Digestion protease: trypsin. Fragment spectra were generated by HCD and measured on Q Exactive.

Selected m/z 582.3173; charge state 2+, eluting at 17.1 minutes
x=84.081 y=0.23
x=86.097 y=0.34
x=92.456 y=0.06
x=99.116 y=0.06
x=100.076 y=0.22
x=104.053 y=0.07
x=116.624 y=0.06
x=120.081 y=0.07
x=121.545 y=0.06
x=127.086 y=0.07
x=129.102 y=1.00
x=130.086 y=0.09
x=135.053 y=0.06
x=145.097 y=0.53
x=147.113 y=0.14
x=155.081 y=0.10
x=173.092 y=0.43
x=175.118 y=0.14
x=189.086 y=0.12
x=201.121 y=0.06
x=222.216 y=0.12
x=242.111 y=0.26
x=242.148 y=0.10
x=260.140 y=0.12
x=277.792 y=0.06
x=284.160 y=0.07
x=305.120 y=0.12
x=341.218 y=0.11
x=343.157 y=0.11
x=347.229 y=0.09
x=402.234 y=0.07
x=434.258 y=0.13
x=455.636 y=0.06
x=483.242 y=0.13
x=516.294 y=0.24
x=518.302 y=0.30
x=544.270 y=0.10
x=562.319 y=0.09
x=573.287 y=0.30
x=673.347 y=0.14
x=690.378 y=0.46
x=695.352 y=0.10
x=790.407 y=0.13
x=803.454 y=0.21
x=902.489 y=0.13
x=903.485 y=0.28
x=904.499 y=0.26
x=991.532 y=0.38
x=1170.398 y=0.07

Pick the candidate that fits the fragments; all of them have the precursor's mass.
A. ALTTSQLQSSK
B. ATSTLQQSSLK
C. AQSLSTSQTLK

Answer: B
The b and y ion matches total 3 for A, 10 for B and 1 for C.

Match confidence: confident, 99%
Fragment matches:
84.081	Imm-K-NH3
86.097	Imm-L/I
129.102	y1-H2O
130.086	y1-NH3
145.097	a2
147.113	y1
155.081	b2-H2O
173.092	b2
189.086	int TS
201.121	int SL
242.111	b3-H2O
242.148	int LQ
343.157	b4-H2O
347.229	y3
402.234	y7++
434.258	y4
562.319	y5
673.347	y6-NH3
690.378	y6
803.454	y7
904.499	y8
991.532	y9